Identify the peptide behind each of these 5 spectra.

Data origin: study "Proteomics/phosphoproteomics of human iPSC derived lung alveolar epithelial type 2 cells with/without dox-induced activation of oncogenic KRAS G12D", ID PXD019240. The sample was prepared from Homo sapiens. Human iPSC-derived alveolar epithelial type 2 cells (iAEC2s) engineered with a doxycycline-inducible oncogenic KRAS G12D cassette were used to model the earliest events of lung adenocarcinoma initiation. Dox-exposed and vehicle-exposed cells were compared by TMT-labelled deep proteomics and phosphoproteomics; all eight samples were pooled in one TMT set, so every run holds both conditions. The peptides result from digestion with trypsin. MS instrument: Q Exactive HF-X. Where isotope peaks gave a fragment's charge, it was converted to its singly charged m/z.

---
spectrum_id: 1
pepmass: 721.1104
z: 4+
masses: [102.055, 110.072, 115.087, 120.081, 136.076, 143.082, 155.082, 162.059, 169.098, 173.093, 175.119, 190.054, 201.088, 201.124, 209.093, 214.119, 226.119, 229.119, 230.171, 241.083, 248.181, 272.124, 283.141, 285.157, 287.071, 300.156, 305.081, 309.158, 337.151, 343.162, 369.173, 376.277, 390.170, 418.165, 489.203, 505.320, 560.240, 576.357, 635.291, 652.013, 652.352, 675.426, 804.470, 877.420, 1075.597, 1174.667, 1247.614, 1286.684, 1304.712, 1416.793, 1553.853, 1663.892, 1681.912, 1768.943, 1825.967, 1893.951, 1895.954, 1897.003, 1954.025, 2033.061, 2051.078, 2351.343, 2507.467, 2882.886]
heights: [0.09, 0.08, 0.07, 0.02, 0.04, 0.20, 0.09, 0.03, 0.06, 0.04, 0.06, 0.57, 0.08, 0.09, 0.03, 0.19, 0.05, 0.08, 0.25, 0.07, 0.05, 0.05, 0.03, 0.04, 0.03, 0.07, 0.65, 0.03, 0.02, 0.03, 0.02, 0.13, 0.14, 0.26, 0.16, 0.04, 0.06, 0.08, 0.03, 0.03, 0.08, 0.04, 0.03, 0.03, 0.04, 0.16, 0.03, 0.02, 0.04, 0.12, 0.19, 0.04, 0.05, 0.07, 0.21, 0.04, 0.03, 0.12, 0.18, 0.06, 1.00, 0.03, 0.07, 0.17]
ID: [+42.0106]-M[+15.9949]DLAAAAEPGAGSQHLEVRDEVAEK[+229.1629] (confidence 99%)
Explained intensity: 89% | Protein: DNA replication licensing factor MCM6 (MCM6, Q14566) | Precursor neutral mass: 2880.412 Da
Peak assignments:
| m/z | ion |
|---|---|
| 376.277 | y1 |
| 505.320 | y2 |
| 576.357 | y3 |
| 675.426 | y4 |
| 804.470 | y5 |
| 1075.597 | y7 |
| 1174.667 | y8 |
| 652.352 | y9++ |
| 1416.793 | y10 |
| 1553.853 | y11 |
| 1681.912 | y12 |
| 1768.943 | y13 |
| 1825.967 | y14 |
| 1897.003 | y15 |
| 1954.025 | y16 |
| 652.013 | y16+++ |
| 2051.078 | y17 |
| 190.054 | b1 |
| 305.081 | b2 |
| 418.165 | b3 |
| 489.203 | b4 |
| 560.240 | b5 |
| 1286.684 | y9-NH3 |
| 1663.892 | y12-H2O |
| 2033.061 | y17-H2O |
| 241.083 | b2-CH4SO |
| 287.071 | b2-H2O |
| 162.059 | a1 |
| 390.170 | a3 |
| 115.087 | internal AA-CO |
| 143.082 | internal AA |
| 155.082 | internal PG |
| 173.093 | internal AE-CO |
| 201.088 | internal AE |
| 201.124 | internal DL-CO |
| 214.119 | internal AAA |
| 226.119 | internal PGA |
| 229.119 | internal DL |
| 272.124 | internal AAE |
| 283.141 | internal PGAG |
| 285.157 | internal AAAA |
| 300.156 | internal DLA |
| 343.162 | internal AAAE |
| 102.055 | imm. E |
| 110.072 | imm. H |
| 230.171 | whole tag |

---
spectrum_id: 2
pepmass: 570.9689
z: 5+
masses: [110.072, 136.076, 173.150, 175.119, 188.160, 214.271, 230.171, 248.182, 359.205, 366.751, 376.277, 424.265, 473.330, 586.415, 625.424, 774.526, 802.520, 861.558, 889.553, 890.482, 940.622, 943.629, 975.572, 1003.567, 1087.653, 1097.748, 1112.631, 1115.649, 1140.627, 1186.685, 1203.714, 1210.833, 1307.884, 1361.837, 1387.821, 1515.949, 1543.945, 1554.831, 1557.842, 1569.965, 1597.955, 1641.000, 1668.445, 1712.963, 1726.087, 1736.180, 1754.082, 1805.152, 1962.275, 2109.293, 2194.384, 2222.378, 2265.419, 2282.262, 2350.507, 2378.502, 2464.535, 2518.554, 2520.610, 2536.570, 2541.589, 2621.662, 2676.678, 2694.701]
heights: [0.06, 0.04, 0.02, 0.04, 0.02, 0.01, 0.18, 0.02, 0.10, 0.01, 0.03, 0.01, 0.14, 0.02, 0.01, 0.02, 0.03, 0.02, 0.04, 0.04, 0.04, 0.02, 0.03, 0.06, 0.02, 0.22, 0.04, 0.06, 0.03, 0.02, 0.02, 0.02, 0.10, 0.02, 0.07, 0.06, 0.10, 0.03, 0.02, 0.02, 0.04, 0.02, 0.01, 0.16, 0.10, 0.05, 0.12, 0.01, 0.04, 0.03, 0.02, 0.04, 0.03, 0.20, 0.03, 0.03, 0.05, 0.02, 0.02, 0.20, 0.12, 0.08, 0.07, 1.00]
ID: [+229.1629]-TNK[+229.1629]SPEAK[+229.1629]PLPGK[+229.1629]LPK[+229.1629] (confidence 99%)
Explained intensity: 35% | Protein: 28S rRNA (cytosine(4447)-C(5))-methyltransferase (NOP2, P46087) | Precursor neutral mass: 2849.808 Da
Peak assignments:
| m/z | ion |
|---|---|
| 376.277 | y1 |
| 473.330 | y2 |
| 586.415 | y3 |
| 1097.748 | y6 |
| 1210.833 | y7 |
| 1307.884 | y8 |
| 1736.180 | y10 |
| 1962.275 | y12 |
| 2520.610 | y15 |
| 802.520 | b3 |
| 889.553 | b4 |
| 1115.649 | b6 |
| 1186.685 | b7 |
| 1543.945 | b8 |
| 1641.000 | b9 |
| 1754.082 | b10 |
| 2265.419 | b13 |
| 2378.502 | b14 |
| 774.526 | a3 |
| 861.558 | a4 |
| 1087.653 | a6 |
| 1515.949 | a8 |
| 1726.087 | a10 |
| 2350.507 | a14 |
| 625.424 | internal LPGK[+229.1629] |
| 230.171 | whole tag |

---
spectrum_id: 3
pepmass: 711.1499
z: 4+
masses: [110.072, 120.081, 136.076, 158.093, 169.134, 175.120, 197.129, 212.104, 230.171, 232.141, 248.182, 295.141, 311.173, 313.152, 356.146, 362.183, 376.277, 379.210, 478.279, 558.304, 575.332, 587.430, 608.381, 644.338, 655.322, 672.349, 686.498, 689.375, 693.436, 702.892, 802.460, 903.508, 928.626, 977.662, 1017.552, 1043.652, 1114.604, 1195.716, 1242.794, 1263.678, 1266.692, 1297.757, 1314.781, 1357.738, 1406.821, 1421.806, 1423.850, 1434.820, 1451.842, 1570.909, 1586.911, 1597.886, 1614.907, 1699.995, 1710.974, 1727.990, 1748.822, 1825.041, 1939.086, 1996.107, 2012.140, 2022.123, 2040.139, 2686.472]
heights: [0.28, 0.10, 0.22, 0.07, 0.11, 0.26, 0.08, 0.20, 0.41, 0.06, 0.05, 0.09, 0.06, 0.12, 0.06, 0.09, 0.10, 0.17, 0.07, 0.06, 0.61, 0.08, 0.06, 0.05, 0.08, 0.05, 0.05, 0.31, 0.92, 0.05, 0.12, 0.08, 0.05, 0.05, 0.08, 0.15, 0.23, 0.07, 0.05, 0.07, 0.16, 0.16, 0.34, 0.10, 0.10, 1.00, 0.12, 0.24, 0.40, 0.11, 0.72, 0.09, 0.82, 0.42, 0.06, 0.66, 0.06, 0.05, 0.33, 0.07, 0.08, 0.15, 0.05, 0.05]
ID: [+229.1629]-K[+229.1629]VIEDRDHYIPNTLNPVFGR (confidence 99%)
Explained intensity: 73% | Protein: Myoferlin (MYOF, Q9NZM1) | Precursor neutral mass: 2840.570 Da
Peak assignments:
| m/z | ion |
|---|---|
| 175.120 | y1 |
| 232.141 | y2 |
| 379.210 | y3 |
| 478.279 | y4 |
| 575.332 | y5 |
| 689.375 | y6 |
| 802.460 | y7 |
| 903.508 | y8 |
| 1017.552 | y9 |
| 1114.604 | y10 |
| 587.430 | b1 |
| 686.498 | b2 |
| 928.626 | b4 |
| 1043.652 | b5 |
| 1314.781 | b7 |
| 1451.842 | b8 |
| 1614.907 | b9 |
| 1727.990 | b10 |
| 1825.041 | b11 |
| 1939.086 | b12 |
| 2040.139 | b13 |
| 158.093 | y1-NH3 |
| 362.183 | y3-NH3 |
| 558.304 | y5-NH3 |
| 672.349 | y6-NH3 |
| 1297.757 | b7-NH3 |
| 1434.820 | b8-NH3 |
| 1597.886 | b9-NH3 |
| 1710.974 | b10-NH3 |
| 2022.123 | b13-H2O |
| 1423.850 | a8 |
| 1586.911 | a9 |
| 1699.995 | a10 |
| 2012.140 | a13 |
| 169.134 | internal PV-CO |
| 197.129 | internal PV |
| 212.104 | internal PN |
| 295.141 | internal PNT-H2O |
| 311.173 | internal NPV |
| 313.152 | internal PNT |
| 110.072 | imm. H |
| 120.081 | imm. F |
| 136.076 | imm. Y |
| 230.171 | whole tag |

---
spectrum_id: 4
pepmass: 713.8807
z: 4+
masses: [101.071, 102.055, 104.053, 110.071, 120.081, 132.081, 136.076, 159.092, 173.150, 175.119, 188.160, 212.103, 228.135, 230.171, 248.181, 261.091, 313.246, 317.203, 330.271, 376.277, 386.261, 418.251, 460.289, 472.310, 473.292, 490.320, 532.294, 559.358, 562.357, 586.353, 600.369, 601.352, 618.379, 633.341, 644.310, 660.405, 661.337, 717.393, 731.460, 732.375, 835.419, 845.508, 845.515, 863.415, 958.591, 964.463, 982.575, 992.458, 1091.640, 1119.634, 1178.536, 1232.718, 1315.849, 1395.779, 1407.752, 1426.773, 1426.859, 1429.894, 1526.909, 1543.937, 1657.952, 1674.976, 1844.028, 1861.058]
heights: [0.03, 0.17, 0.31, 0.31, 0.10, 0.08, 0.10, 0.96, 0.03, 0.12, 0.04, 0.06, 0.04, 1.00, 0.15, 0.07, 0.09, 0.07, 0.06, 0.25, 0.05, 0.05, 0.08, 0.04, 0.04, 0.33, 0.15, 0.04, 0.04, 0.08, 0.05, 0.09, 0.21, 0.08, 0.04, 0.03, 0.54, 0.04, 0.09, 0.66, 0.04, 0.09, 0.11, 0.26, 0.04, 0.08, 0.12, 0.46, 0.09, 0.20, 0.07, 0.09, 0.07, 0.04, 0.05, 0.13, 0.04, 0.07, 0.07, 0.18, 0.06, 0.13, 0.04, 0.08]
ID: [+229.1629]-STNEAMEWMNNK[+229.1629]LNLQNK[+229.1629] (confidence 99%)
Explained intensity: 76% | Protein: Heat shock 70 kDa protein 4 (HSPA4, P34932) | Precursor neutral mass: 2851.494 Da
Peak assignments:
| m/z | ion |
|---|---|
| 376.277 | y1 |
| 490.320 | y2 |
| 618.379 | y3 |
| 731.460 | y4 |
| 845.508 | y5 |
| 958.591 | y6 |
| 1315.849 | y7 |
| 1429.894 | y8 |
| 1543.937 | y9 |
| 1674.976 | y10 |
| 1861.058 | y11 |
| 317.203 | b1 |
| 418.251 | b2 |
| 532.294 | b3 |
| 661.337 | b4 |
| 732.375 | b5 |
| 863.415 | b6 |
| 992.458 | b7 |
| 1178.536 | b8 |
| 472.310 | y2-H2O |
| 473.292 | y2-NH3 |
| 600.369 | y3-H2O |
| 601.352 | y3-NH3 |
| 1526.909 | y9-NH3 |
| 1657.952 | y10-NH3 |
| 1844.028 | y11-NH3 |
| 644.310 | b4-NH3 |
| 633.341 | a4 |
| 835.419 | a6 |
| 964.463 | a7 |
| 228.135 | internal LN |
| 261.091 | internal ME |
| 586.353 | internal NNK[+229.1629] |
| 717.393 | internal MNNK[+229.1629] |
| 101.071 | imm. Q |
| 102.055 | imm. E |
| 104.053 | imm. M |
| 159.092 | imm. W |
| 230.171 | whole tag |

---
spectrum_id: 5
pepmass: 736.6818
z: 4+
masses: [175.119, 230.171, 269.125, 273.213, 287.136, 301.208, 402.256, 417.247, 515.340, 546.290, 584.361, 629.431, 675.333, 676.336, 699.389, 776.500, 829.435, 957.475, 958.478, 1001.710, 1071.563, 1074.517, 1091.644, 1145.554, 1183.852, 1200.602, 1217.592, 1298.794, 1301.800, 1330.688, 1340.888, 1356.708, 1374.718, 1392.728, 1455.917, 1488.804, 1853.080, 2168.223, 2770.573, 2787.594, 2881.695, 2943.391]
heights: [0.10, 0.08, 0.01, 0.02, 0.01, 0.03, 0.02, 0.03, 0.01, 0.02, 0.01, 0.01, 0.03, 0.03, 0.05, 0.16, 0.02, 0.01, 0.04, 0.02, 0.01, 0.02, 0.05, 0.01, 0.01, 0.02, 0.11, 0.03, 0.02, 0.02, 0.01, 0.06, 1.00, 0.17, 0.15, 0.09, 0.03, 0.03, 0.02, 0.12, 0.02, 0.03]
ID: [+229.1629]-GK[+229.1629]K[+229.1629]PIEDPANDTVDFPK[+229.1629]R (confidence 90%)
Explained intensity: 62% | Protein: Catenin delta-1 (CTNND1, O60716) | Precursor neutral mass: 2942.698 Da
Peak assignments:
| m/z | ion |
|---|---|
| 175.119 | y1 |
| 629.431 | y3 |
| 776.500 | y4 |
| 1091.644 | y7 |
| 1488.804 | y11 |
| 1001.710 | b3 |
| 1340.888 | b6 |
| 1455.917 | b7 |
| 1853.080 | b11 |
| 2168.223 | b14 |
| 1374.718 | y10-NH3 |
| 230.171 | whole tag |